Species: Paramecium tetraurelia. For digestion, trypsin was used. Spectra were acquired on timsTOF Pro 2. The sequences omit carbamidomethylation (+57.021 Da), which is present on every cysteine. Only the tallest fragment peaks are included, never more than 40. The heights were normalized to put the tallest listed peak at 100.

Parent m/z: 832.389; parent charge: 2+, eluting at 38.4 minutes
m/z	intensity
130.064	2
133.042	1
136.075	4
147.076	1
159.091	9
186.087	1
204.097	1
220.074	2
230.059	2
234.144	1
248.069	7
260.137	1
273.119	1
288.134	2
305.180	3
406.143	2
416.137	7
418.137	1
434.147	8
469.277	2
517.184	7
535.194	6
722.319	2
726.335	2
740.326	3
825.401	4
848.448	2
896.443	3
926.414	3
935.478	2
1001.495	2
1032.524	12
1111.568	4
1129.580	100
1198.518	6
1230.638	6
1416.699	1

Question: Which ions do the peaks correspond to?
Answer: 133.042 a1, 159.091 W immonium, 220.074 a2, 230.059 b2-H2O, 234.144 y2, 248.069 b2, 260.137 internal-WT-CO, 273.119 internal-GSGA, 288.134 internal-WT, 305.180 y3, 416.137 b3-H2O, 434.147 b3, 517.184 b4-H2O, 535.194 b4, 848.448 y10, 935.478 y11, 1032.524 y12, 1111.568 y13-H2O, 1129.580 y13, 1230.638 y14, 1416.699 y15

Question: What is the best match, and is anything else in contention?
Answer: CSWTPPSGSGATAVASK
How sure: 99%

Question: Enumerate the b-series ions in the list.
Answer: b2, b3 and b4.

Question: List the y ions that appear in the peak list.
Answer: y2, y3, y10, y11, y12, y13, y14 and y15.

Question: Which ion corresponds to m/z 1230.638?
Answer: The peak at m/z 1230.638 is assigned to y14, which represents the last 14 residues (TPPSGSGATAVASK), charge 1+.

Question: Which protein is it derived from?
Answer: Surface antigen A (A, Q6PQK6), residues 2603 to 2619; the same sequence is also encoded elsewhere (other genes: 2).